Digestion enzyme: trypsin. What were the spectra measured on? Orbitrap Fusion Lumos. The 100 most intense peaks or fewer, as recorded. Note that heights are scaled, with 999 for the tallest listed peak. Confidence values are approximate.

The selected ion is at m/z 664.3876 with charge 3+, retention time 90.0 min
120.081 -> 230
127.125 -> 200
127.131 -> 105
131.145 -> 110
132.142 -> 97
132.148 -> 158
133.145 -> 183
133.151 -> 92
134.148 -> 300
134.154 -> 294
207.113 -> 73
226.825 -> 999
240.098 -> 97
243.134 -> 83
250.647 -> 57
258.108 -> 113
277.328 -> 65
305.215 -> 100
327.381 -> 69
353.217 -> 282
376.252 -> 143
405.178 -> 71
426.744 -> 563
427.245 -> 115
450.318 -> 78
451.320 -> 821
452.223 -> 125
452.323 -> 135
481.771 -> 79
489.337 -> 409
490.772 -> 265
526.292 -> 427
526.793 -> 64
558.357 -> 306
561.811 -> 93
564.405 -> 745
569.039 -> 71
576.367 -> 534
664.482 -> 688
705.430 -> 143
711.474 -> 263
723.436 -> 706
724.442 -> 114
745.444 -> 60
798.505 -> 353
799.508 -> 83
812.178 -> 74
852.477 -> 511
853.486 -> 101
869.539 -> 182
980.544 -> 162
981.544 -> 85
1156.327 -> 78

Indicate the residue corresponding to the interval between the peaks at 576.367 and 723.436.
Gap 147.069: phenylalanine (F), residue mass 147.068.

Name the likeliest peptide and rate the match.
(tmtpro)-AISFEQAAASFLK(tmtpro) (prob. 99%)

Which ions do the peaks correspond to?
451.320 y1 +K(tmtpro), 564.405 y2 +L, 711.474 y3 +F, 798.505 y4 +S, 869.539 y5 +A, 376.252 b1 +(tmtpro)-A, 489.337 b2 +I, 576.367 b3 +S, 723.436 b4 +F, 852.477 b5 +E, 980.544 b6 +Q, 558.357 b3-18, 705.430 b4-18, 240.098 internal EQ-18, 258.108 internal EQ, 405.178 internal FEQ, 120.081 immonium F, 305.215 tag ion, 127.125 reporter ion, 127.131 reporter ion, 131.145 reporter ion, 132.142 reporter ion, 132.148 reporter ion, 133.145 reporter ion, 133.151 reporter ion, 134.148 reporter ion, 134.154 reporter ion, 452.323 y1 M+1, 724.442 b4 M+1, 799.508 y4 M+1, 853.486 b5 M+1, 981.544 b6 M+1